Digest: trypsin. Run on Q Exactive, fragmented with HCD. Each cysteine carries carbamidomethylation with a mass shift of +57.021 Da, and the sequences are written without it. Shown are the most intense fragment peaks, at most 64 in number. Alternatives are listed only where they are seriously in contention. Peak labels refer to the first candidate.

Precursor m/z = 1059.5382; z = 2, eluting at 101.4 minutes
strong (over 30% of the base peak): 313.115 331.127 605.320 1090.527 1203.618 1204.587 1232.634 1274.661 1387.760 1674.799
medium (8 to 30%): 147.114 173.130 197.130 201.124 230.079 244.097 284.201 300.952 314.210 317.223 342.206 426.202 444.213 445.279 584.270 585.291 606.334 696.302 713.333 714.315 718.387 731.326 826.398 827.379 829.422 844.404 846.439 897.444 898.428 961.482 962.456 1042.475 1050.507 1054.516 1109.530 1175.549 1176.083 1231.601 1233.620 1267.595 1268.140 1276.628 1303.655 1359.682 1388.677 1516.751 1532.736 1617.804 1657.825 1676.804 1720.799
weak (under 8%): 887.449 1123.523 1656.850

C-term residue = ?
Lysine [K].

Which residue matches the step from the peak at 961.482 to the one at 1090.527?
gap=129.045; residue=glutamate (E); residue mass=129.043

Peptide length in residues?
The peptide has 19 residues.

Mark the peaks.
147.114: y1, 317.223: y3, 445.279: y4, 605.320: y5, 718.387: y6, 846.439: y7, 961.482: y8, 1090.527: y9, 1203.618: y10, 1274.661: y11, 1387.760: y12, 1516.751: y13, 1617.804: y14, 230.079: b2, 331.127: b3, 444.213: b4, 731.326: b7, 844.404: b8, 829.422: y7-NH3, 1656.850: y15-H2O, 1657.825: y15-NH3, 313.115: b3-H2O, 426.202: b4-H2O, 584.270: b6-H2O, 826.398: b8-H2O, 827.379: b8-NH3, 897.444: b9-H2O, 898.428: b9-NH3, 1050.507: precursor-H2O++, 244.097: internal-DQ

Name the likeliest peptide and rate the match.
DNTLGTEIAIEDQICQGLK, 99%

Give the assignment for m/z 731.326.
The peak at m/z 731.326 is b7: the first 7 residues (DNTLGTE), charge 1+.